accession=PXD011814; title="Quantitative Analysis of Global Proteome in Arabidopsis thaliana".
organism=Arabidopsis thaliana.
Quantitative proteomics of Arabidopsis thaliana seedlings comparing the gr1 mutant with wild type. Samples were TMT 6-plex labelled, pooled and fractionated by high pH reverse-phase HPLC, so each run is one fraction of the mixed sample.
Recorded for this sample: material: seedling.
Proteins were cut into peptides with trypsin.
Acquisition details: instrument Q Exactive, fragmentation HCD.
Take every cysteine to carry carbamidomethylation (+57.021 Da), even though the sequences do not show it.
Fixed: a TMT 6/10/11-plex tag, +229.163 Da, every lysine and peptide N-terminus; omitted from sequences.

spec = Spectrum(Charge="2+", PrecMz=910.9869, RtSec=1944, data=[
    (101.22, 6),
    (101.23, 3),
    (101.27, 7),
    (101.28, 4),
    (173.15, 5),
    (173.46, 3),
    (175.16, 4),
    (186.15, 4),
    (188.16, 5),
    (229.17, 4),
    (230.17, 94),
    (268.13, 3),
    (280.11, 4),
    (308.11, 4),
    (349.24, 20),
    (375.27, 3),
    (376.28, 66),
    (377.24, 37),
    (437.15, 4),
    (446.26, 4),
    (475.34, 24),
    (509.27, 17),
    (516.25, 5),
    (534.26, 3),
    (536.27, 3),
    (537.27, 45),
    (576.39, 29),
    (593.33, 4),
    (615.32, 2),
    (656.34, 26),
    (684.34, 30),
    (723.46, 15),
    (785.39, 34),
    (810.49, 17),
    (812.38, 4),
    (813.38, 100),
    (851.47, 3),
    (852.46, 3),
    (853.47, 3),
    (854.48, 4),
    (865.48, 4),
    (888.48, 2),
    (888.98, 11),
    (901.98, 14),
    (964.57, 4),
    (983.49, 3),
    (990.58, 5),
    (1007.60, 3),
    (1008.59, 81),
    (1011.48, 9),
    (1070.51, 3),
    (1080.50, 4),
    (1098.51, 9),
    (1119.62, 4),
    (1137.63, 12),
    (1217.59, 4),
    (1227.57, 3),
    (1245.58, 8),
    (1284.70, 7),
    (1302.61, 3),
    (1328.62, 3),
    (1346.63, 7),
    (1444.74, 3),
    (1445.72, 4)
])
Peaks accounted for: 376.28 -> y1 +K, 475.34 -> y2 +V, 576.39 -> y3 +T, 723.46 -> y4 +F, 810.49 -> y5 +S, 1008.59 -> y7 +PT, 1137.63 -> y8 +E, 1284.70 -> y9 +F, 1444.74 -> y10 +C, 377.24 -> b1 +F, 537.27 -> b2 +C, 684.34 -> b3 +F, 813.38 -> b4 +E, 1011.48 -> b6 +PT, 1098.51 -> b7 +S, 1245.58 -> b8 +F, 1346.63 -> b9 +T, 990.58 -> y7-H2O, 1119.62 -> y8-H2O, 1080.50 -> b7-H2O, 1227.57 -> b8-H2O, 1328.62 -> b9-H2O, 349.24 -> a1, 509.27 -> a2, 656.34 -> a3, 785.39 -> a4, 983.49 -> a6, 1217.59 -> a8, 901.98 -> precursor-H2O 2+, 280.11 -> int. CF-CO, 308.11 -> int. CF, 437.15 -> int. CFE, 534.26 -> int. PTSFT, 230.17 -> intact tag
Putative IDs: {"FCFEPTSFTVK": "99%"}
PTMs: only the fixed ones
Formula: C80[13C]8H131N15[15N]2O22S
Theoretical neutral mass: 1819.9584 Da
Precursor error: +0.4 ppm
Explained intensity: 86%
Bonds covered: 9 of 10
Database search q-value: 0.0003
Precursor neutral mass: 1819.959 Da